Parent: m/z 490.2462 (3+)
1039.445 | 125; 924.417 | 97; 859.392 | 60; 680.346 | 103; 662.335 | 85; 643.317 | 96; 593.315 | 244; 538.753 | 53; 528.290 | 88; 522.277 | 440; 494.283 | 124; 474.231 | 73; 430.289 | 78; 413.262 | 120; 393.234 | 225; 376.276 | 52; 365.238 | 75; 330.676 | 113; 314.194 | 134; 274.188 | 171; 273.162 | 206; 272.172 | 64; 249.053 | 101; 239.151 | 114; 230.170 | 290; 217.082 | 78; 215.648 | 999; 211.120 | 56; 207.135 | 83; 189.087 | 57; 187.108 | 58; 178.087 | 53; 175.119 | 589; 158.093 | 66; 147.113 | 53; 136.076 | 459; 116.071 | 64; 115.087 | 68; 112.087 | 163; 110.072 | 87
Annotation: y1 +R 175.119 | y3 +VR 430.289 | y3²⁺ 215.648 | y4²⁺ +D 273.162 | y5²⁺ +D 330.676 | y8²⁺ +ASE 474.231 | y9²⁺ +E 538.753 | b1 +[+229.1629]-Y 393.234 | b2 +E 522.277 | b3 +A 593.315 | b4 +S 680.346 | b6 +ED 924.417 | b7 +D 1039.445 | y1-NH3 158.093 | y2-NH3 314.194 | y3-NH3 413.262 | y3-NH3²⁺ 207.135 | y4-NH3 528.290 | y5-NH3 643.317 | y7-NH3 859.392 | b4-H2O 662.335 | a1 365.238 | a2 494.283 | internal SE-CO 189.087 | internal SE 217.082 | immonium R-NH3 112.087 | immonium Y 136.076 | cleaved tag 230.170
Proposed sequence: [+229.1629]-YEASEDDVRR, 99%
Elemental formula: C58[13C]4H98N17[15N]O23 | Mass error: +0.7 ppm | Share of listed intensity explained: 85% | Source protein: LD23875p (Dmel\CG10565, Q9VP77) | Taxon: Drosophila melanogaster | Observed mass: 1467.717 Da | Stretches of unproven order: V8-R9

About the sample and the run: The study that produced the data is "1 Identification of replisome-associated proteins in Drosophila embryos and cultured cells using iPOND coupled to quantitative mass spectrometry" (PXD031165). Sampled organism(s): Drosophila melanogaster. Sample conditions: extract: iPOND streptavidin pull-down of EdU-labelled nascent chromatin; multiplexed conditions: EdU pulse and thymidine chase replicates. Cleaved with trypsin. Frag. method: HCD.